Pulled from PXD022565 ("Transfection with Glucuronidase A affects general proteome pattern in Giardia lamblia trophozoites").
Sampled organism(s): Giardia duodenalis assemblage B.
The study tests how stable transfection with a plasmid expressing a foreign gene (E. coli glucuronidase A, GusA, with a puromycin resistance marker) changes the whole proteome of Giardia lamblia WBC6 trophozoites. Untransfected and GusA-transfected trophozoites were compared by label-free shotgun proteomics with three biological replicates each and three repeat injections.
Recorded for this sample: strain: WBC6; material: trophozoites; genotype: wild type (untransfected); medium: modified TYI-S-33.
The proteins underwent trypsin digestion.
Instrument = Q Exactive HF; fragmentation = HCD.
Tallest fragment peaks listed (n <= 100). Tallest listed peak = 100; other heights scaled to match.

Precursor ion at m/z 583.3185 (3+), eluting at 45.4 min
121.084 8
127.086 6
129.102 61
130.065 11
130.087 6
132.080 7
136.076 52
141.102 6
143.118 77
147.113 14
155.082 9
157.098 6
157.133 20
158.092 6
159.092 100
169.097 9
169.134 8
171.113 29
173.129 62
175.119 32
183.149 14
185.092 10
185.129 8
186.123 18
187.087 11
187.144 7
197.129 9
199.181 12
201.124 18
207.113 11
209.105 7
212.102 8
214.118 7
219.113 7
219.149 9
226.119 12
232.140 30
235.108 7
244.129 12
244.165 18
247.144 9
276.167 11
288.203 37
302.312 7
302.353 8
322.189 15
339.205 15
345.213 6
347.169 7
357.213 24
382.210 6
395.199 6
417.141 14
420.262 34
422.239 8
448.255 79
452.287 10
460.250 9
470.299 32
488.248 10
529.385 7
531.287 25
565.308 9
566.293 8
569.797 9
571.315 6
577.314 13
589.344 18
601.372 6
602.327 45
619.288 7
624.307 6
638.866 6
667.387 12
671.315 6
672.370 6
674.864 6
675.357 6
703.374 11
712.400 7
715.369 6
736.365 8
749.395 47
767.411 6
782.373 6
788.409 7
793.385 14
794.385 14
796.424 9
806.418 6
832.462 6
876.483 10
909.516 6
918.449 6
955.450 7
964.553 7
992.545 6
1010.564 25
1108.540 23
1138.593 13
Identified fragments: 158.092 -> y1-NH3+; 175.119 -> y1+; 212.102 -> b2-H2O+; 288.203 -> y2+; 382.210 -> b4-H2O+; 569.797 -> y9++; 577.314 -> precursor-H2O+++; 667.387 -> y5+; 674.864 -> y11++; 703.374 -> y12++; 796.424 -> y6+; 909.516 -> y7+; 1138.593 -> y9+
Leading candidate: QTLGPINDLEHLELR
Chance of being right: 90%
Elemental formula: C76H126N22O25 | Calculated mass: 1746.9264 Da | Precursor mass error: +4.1 ppm | Explained intensity: 11% | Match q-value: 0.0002 | Stretches of unproven order: Q1-L3, P5-I6, N7-D8, H11-E13
Apparently also in the isolation window: DDWFAAIDGR/2 at m/z 583.27, with 232.140 -> y2+; 347.169 -> y3+; 417.141 -> b3+; 460.250 -> y4+; 531.287 -> y5+; 602.327 -> y6+; 749.395 -> y7+